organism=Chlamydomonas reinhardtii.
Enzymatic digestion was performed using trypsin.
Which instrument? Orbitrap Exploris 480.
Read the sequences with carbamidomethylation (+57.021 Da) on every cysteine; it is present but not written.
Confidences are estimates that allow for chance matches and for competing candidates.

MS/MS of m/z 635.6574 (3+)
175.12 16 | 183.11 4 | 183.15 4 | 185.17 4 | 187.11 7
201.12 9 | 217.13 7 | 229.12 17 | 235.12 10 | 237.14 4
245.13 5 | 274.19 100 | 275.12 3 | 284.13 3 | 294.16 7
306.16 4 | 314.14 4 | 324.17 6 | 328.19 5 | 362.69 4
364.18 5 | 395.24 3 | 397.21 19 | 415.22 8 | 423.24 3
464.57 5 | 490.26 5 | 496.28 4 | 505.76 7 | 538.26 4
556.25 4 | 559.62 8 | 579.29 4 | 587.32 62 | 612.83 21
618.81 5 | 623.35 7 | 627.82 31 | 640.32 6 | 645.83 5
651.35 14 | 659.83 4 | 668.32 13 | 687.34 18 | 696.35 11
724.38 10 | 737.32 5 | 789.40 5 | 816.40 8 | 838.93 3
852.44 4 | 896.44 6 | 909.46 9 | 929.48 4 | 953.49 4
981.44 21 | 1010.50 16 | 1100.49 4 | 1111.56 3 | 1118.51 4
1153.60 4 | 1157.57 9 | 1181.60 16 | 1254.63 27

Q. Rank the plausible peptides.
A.
  LDVSVHPFTGGAHPTDVR	0.99

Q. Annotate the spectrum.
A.
* 175.12 = y1
* 187.11 = int. VS
* 201.12 = a2
* 217.13 = int. PF-28
* 229.12 = b2
* 235.12 = int. HP
* 237.14 = int. VH
* 245.13 = int. PF
* 274.19 = y2
* 294.16 = y5(2+)
* 306.16 = int. AHP
* 314.14 = int. PTD
* 324.17 = int. SVH
* 328.19 = b3
* 362.69 = y6(2+)
* 397.21 = b4-18
* 415.22 = b4
* 423.24 = int. VSVH
* 490.26 = y4
* 496.28 = b5-18
* 505.76 = y10(2+)
* 559.62 = y16(3+)
* 579.29 = y11(2+)
* 587.32 = y5
* 618.81 = y12-18(2+)
* 623.35 = a6
* 627.82 = y12(2+)
* 651.35 = b6
* 659.83 = b13(2+)
* 687.34 = y13-18(2+)
* 696.35 = y13(2+)
* 724.38 = y6
* 789.40 = y15(2+)
* 816.40 = b16(2+)
* 838.93 = y16(2+)
* 852.44 = y8
* 896.44 = y17(2+)
* 909.46 = y9
* 1010.50 = y10
* 1153.60 = a12
* 1157.57 = y11
* 1181.60 = b12
* 1254.63 = y12